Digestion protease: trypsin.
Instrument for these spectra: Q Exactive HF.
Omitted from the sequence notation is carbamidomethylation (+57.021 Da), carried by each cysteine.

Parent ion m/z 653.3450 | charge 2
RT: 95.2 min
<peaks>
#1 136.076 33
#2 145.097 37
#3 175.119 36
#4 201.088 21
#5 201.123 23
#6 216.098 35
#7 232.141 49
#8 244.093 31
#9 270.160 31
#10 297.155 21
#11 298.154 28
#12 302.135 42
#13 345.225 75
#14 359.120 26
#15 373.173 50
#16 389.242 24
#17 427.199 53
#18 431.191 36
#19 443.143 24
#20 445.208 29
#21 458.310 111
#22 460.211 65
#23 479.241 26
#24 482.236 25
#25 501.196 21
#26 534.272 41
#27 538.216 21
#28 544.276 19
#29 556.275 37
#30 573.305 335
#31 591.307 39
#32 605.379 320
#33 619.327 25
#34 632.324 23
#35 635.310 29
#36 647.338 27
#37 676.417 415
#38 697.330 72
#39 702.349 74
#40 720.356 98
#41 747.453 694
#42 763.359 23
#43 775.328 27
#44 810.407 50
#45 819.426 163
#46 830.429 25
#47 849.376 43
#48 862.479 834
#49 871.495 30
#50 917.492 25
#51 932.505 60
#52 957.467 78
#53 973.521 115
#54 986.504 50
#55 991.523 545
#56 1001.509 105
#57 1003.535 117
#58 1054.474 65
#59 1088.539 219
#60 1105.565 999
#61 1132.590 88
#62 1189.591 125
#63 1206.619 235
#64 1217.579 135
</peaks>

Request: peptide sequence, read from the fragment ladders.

The precursor is at m/z 653.3450, its charge is 2+, and its neutral mass is 1304.675 Da.

The y series goes from the C-terminus, and its starting value is water plus a proton (19.018):
y1 175.119: +156.101 = R
y2 232.141: +57.022 = G
y3 345.225: +113.084 = L/I
y4 458.310: +113.085 = L/I
y5 605.379: +147.069 = F
y6 676.417: +71.038 = A
y7 747.453: +71.036 = A
y8 862.479: +115.026 = D
y9 991.523: +129.044 = E
y10 1105.565: +114.042 = N
y11 1206.619: +101.054 = T
Spacing between the final y ion and MH+: 99.06 = V

It matches VTNEDAAFIIGR, which is 1304.672 Da by calculation. Note that the steps do not separate L from I.

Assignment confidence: very high, 99%
Identified fragments:
ion	m/z
y10	1105.565
y8	862.479
y7	747.453
y9	991.523
y6	676.417
y5	605.379
y11	1206.619
y10-NH3	1088.539
y11-NH3	1189.591
y9-H2O	973.521
y4	458.310
y3	345.225
y2	232.141
y1	175.119
internal TN	216.098
internal NE	244.093
internal NED	359.120
b2	201.123
b3-H2O	297.155
y10-H2O^2	544.276